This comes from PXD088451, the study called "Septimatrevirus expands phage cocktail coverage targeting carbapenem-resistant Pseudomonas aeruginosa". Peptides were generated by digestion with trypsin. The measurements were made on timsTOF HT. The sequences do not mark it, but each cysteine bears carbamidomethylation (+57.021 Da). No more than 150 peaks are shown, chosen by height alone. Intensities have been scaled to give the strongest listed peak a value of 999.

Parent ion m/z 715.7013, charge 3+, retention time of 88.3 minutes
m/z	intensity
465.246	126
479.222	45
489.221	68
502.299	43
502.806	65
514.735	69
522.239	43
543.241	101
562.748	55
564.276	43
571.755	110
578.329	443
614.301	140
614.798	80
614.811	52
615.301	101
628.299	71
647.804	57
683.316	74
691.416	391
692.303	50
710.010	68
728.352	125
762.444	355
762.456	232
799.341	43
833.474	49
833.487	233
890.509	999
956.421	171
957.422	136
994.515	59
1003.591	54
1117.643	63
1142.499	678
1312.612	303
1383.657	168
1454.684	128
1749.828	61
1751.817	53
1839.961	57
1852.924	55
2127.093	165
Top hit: SAFGWHEAAAGGIGAAILNGFK
Match confidence: tentative, 50%
Alternative assignments: SAFGWHEAAAGGLGAAILNGFK - tentative, 50%
Leucine and isoleucine cannot be told apart here.
Precursor neutral mass: 2144.082 Da
Explained peaks under the best match:
890.509  y(9)
1142.499  b(12)
578.329  y(5)
691.416  y(6)
1312.612  b(14)
833.487  y(8)
762.456  y(7)
1383.657  b(15)
1454.684  b(16)
465.246  y(4)
571.755  b(12)++
543.241  b(11)++
683.316  b(15)-H2O++
628.299  b(13)++
514.735  b(10)++
1117.643  y(12)
647.804  b(14)-H2O++
1839.961  y(19)
562.748  b(12)-H2O++
1003.591  y(10)
479.222  b(9)++
502.299  y(10)++